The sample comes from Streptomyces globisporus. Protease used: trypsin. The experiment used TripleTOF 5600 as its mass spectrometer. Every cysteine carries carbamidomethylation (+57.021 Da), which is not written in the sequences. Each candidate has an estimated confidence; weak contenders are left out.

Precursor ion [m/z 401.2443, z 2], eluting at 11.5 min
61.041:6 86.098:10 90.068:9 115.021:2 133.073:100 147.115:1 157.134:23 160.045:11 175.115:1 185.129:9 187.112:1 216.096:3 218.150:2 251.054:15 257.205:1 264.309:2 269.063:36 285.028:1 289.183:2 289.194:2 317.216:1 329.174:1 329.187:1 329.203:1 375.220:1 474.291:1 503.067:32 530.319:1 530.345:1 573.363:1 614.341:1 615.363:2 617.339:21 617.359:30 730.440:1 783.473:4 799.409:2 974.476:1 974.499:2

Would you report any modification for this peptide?
No, none to report.

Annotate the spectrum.
147.115 y(1) +K, 218.150 y(2) +A, 289.183 y(3) +A, 617.359 y(6) +SQL, 730.440 y(7) +I, 185.129 b(2) +AI, 157.134 a(2), 86.098 immonium L/I

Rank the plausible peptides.
AISQLAAK (confidence 0.99)